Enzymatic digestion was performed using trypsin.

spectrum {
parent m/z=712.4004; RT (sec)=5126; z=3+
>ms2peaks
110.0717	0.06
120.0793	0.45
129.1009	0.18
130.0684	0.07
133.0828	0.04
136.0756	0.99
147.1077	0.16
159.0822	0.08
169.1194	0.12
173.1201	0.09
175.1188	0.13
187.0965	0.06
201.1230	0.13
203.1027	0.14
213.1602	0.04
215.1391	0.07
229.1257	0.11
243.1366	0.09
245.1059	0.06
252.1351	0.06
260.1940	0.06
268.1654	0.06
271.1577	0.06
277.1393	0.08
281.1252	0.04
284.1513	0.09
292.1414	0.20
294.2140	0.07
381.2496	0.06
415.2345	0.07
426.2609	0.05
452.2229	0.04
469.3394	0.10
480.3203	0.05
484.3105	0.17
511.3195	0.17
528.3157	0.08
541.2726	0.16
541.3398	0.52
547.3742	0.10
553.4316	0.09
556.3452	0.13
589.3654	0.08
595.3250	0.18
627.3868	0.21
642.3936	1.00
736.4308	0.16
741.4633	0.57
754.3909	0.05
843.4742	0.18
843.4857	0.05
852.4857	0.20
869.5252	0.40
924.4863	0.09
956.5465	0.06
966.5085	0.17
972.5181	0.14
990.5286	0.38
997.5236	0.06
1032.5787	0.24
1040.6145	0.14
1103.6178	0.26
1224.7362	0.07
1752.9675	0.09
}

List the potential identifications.
#1 FPAVLVFSEIYQVTGPVLR (99%)

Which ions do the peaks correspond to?
175.1188 is y1, 541.3398 is y5, 642.3936 is y6, 741.4633 is y7, 869.5252 is y8, 1032.5787 is y9, 415.2345 is b4, 528.3157 is b5, 627.3868 is b6, 990.5286 is b9, 1103.6178 is b10, 852.4857 is y8-NH3, 426.2609 is y8-H2O++, 843.4742 is b8-H2O, 972.5181 is b9-H2O, 201.1230 is int(VT), 213.1602 is int(VL), 268.1654 is int(PAV), 381.2496 is int(PAVL), 480.3203 is int(PAVLV), 120.0793 is Imm-F, 136.0756 is Imm-Y

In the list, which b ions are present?
b4, b5, b6, b9 and b10.